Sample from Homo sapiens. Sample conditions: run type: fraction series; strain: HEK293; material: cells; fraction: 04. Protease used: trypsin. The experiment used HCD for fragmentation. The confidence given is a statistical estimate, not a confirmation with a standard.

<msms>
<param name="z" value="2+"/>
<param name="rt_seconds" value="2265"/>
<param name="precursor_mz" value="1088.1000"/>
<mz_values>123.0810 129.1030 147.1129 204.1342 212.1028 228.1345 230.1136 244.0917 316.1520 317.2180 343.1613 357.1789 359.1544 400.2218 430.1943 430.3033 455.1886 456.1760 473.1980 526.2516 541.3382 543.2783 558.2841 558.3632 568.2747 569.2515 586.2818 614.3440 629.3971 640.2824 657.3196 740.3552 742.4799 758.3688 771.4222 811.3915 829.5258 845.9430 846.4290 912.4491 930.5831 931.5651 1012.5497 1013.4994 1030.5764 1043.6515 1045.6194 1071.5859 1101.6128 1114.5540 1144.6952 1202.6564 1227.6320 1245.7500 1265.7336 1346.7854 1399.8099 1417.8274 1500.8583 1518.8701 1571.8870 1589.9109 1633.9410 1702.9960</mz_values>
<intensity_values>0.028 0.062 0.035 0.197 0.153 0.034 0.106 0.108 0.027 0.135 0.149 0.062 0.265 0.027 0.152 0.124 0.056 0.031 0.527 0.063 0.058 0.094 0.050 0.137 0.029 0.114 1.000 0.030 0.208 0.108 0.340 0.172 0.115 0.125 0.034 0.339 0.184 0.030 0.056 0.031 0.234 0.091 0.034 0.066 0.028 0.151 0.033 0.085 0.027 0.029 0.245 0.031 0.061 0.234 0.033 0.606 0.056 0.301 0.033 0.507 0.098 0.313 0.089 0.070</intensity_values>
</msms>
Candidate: (+43.01)-SVENLATATTTLTSLAQLLGK
Probability: 0.99
Formula: C93H163N25O34
Error: +2.8 ppm
Protein match: GPI-anchor transamidase component PIGS (PIGS, Q96S52)
Measured neutral mass: 2174.185 Da
Annotation: [(129.1030, "y_1-18"), (147.1129, "y_1"), (204.1342, "y_2"), (212.1028, "b_2-18"), (228.1345, "int. NL"), (230.1136, "b_2"), (244.0917, "int. EN"), (317.2180, "y_3"), (343.1613, "int. VEN"), (357.1789, "int. ENL"), (359.1544, "b_3"), (400.2218, "int. NLAT"), (430.3033, "y_4"), (455.1886, "b_4-18"), (456.1760, "b_4-17"), (473.1980, "b_4"), (541.3382, "y_5-17"), (558.2841, "a_5"), (558.3632, "y_5"), (568.2747, "b_5-18"), (569.2515, "b_5-17"), (586.2818, "b_5"), (629.3971, "y_6"), (657.3196, "b_6"), (740.3552, "b_7-18"), (742.4799, "y_7"), (758.3688, "b_7"), (811.3915, "b_8-18"), (912.4491, "b_9-18"), (1013.4994, "b_10-18"), (1043.6515, "y_10"), (1144.6952, "y_11"), (1227.6320, "b_12-18"), (1245.7500, "y_12"), (1346.7854, "y_13"), (1399.8099, "y_14-18"), (1417.8274, "y_14"), (1500.8583, "y_15-18"), (1518.8701, "y_15"), (1571.8870, "y_16-18"), (1589.9109, "y_16"), (1702.9960, "y_17")]